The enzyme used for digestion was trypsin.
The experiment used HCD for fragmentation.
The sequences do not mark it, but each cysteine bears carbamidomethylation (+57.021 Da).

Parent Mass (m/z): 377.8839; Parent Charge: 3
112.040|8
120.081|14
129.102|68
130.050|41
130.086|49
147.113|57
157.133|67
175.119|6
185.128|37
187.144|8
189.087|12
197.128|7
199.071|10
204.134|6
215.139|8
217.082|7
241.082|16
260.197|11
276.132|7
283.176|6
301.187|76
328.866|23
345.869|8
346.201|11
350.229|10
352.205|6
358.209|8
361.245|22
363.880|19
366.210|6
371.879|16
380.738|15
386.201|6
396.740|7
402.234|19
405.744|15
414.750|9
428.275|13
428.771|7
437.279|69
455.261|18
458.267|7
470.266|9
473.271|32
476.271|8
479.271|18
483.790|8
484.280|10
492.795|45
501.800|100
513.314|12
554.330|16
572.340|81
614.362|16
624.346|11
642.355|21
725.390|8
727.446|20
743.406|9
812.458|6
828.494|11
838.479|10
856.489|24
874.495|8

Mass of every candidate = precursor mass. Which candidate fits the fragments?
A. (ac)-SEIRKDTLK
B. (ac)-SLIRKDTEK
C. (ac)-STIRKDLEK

A = (ac)-SEIRKDTLK.

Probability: 99%
Peaks accounted for: 129.10 = y1-H2O; 130.05 = b1; 130.09 = y1-NH3; 147.11 = y1; 241.08 = b2-H2O; 260.20 = y2; 361.25 = y3; 371.88 = p-H2O 3+; 380.74 = y6 2+; 386.20 = b6 2+; 428.28 = y7-H2O 2+; 437.28 = y7 2+; 476.27 = y4; 492.80 = y8-H2O 2+; 501.80 = y8 2+; 513.31 = IRKD internal